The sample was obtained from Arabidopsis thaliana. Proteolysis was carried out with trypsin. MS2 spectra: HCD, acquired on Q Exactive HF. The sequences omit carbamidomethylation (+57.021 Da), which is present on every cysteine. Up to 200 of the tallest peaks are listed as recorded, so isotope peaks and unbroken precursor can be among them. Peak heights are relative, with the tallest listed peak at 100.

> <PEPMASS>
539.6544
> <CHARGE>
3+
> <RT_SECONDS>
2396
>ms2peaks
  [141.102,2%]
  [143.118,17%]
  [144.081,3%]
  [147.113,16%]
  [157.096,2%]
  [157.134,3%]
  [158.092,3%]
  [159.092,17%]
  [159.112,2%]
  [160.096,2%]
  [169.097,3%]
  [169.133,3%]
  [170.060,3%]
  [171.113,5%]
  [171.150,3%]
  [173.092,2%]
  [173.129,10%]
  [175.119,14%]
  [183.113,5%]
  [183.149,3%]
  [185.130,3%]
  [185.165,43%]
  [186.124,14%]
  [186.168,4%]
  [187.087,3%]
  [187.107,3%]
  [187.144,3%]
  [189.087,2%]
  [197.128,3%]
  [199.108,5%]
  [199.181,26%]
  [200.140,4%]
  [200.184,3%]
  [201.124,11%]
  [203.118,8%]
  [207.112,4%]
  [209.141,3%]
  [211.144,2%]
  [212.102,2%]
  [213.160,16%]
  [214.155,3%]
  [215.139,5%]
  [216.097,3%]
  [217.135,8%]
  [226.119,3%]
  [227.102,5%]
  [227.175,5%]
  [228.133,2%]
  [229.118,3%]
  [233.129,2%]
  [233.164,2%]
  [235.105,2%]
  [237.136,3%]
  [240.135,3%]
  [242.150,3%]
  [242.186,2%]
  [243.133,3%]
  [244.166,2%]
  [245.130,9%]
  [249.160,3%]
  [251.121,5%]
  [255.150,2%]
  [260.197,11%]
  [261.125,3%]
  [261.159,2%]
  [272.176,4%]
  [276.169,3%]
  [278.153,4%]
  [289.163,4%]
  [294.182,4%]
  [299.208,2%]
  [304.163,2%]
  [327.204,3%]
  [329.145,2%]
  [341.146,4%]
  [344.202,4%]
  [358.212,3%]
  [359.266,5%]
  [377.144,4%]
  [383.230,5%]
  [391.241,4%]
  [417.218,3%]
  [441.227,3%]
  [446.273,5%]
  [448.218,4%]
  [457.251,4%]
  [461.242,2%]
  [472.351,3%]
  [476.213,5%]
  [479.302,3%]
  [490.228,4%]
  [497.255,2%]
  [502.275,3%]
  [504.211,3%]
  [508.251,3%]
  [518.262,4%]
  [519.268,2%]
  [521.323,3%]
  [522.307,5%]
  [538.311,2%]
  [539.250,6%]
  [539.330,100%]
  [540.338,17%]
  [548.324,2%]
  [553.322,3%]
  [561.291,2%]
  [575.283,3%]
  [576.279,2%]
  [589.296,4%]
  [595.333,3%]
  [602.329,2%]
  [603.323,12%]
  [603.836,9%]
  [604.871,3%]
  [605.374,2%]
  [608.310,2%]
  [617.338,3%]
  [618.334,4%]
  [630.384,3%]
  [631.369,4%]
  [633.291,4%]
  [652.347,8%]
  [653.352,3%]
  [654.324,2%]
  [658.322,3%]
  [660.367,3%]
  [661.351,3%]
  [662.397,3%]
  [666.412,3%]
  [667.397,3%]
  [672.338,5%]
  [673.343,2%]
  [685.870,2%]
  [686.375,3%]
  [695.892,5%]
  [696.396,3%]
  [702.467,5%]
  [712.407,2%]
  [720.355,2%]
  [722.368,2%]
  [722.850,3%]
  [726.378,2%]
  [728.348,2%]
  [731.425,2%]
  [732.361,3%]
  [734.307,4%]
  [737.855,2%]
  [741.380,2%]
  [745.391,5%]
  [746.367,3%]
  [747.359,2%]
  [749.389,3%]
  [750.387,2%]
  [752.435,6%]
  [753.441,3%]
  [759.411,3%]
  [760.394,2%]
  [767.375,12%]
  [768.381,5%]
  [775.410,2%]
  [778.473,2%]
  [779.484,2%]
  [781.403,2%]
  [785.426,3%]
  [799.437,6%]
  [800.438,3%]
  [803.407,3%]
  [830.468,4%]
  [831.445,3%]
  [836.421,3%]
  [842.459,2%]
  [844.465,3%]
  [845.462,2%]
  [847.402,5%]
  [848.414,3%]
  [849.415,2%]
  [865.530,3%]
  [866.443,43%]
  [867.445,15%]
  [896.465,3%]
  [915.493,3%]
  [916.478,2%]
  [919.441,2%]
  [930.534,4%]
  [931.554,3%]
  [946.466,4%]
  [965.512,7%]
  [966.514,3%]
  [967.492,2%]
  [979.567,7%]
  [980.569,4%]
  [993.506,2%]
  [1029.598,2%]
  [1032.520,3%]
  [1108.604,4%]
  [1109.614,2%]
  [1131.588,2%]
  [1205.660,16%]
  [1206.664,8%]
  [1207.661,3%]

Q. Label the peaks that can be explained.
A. 147.113 is y1; 199.181 is a2; 200.184 is a2 isotope; 227.175 is b2; 242.186 is y2-H2O; 260.197 is y2; 359.266 is y3; 472.351 is y4; 695.892 is y12(2+); 696.396 is y12(2+) isotope; 702.467 is y6; 752.435 is b7; 753.441 is b7 isotope; 865.530 is y7; 915.493 is b8; 979.567 is y8; 980.569 is y8 isotope; 1108.604 is y9; 1109.614 is y9 isotope; 1205.660 is y10; 1206.664 is y10 isotope; 1207.661 is y10 2nd isotope

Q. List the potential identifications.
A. IIGKPENYVMIVLK
Match probability: 99%